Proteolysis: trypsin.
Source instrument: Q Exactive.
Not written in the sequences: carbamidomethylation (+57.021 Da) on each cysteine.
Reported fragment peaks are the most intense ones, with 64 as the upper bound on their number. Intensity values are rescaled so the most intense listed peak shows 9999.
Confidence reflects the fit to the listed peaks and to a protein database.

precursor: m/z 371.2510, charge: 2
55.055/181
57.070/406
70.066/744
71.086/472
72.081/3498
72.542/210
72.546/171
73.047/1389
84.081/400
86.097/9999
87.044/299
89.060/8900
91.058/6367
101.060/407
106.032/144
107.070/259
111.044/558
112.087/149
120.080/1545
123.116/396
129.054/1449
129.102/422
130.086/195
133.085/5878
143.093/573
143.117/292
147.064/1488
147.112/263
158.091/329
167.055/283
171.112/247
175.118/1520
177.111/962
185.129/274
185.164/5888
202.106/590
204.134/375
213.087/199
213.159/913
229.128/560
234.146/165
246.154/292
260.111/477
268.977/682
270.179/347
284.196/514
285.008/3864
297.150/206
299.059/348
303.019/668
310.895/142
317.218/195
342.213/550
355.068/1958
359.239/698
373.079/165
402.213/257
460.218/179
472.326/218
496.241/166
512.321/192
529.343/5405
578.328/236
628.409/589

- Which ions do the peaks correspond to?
  imm(V) 72.081
imm(L/I) 86.097
imm(R-NH3) 112.087
y1-NH3+ 158.091
y1+ 175.118
a2+ 185.164
b2+ 213.159
y2-NH3+ 229.128
y2+ 246.154
b3+ 270.179
int. GIL 284.196
y3-NH3+ 342.213
y3+ 359.239
y4+ 472.326
y5-NH3+ 512.321
y5+ 529.343
y6+ 628.409

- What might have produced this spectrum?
  LVGILAR, 0.99